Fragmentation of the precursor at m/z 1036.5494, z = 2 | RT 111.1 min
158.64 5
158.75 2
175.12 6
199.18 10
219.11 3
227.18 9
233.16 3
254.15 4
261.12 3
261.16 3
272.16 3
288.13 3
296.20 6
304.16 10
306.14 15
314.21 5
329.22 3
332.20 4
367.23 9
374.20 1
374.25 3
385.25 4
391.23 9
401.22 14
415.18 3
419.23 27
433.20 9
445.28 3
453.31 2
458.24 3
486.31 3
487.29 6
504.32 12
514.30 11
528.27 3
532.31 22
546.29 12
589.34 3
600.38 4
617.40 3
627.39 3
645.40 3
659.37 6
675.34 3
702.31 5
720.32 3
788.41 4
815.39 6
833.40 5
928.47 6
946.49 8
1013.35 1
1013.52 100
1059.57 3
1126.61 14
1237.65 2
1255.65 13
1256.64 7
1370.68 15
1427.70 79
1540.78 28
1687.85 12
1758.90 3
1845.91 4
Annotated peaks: 175.12 -> y(1) +R, 304.16 -> y(2) +E, 433.20 -> y(3) +E, 546.29 -> y(4) +L, 659.37 -> y(5) +I, 788.41 -> y(6) +E, 1013.52 -> y(8) +PQ, 1126.61 -> y(9) +I, 1255.65 -> y(10) +E, 1370.68 -> y(11) +D, 1427.70 -> y(12) +G, 1540.78 -> y(13) +I, 1687.85 -> y(14) +F, 1758.90 -> y(15) +A, 1845.91 -> y(16) +S, 227.18 -> b(2) +IL, 314.21 -> b(3) +S, 385.25 -> b(4) +A, 532.31 -> b(5) +F, 645.40 -> b(6) +I, 946.49 -> b(9) +GDE, 1059.57 -> b(10) +I, 1237.65 -> y(10)-H2O, 296.20 -> b(3)-H2O, 367.23 -> b(4)-H2O, 514.30 -> b(5)-H2O, 627.39 -> b(6)-H2O, 928.47 -> b(9)-H2O, 199.18 -> a(2), 504.32 -> a(5), 617.40 -> a(6), 219.11 -> int AF, 233.16 -> int FI-CO, 254.15 -> int LSA-H2O, 261.16 -> int FI, 272.16 -> int LSA, 288.13 -> int SAF-H2O, 306.14 -> int SAF, 332.20 -> int AFI, 415.18 -> int IGDE, 419.23 -> int LSAF
Rank 1: ILSAFIGDEIPQEILEER - 99%
Molecular formula: C93H150N22O31
Calculated monoisotopic mass: 2071.0837 Da
Explained intensity: 84%
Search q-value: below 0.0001
Taxon: Escherichia coli

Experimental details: The biological source of the sample is Escherichia coli. Benchmark for protein-based stable isotope probing (Protein-SIP) algorithms. Escherichia coli was grown to near-complete labeling on M9 glucose in which 1% or 10% of the glucose was single-carbon (13C2) or fully labeled (13C1-6) 13C glucose, in triplicate cultures. Labeled cells were then mixed with unlabeled cells at fixed ratios (50% to 99% unlabeled) to test quantification of partial labeling. Sample conditions: strain: K-12; material: cell pellet; medium: M9 minimal medium with glucose. The proteins underwent trypsin digestion. Note that the data were acquired on Q Exactive Plus with HCD fragmentation.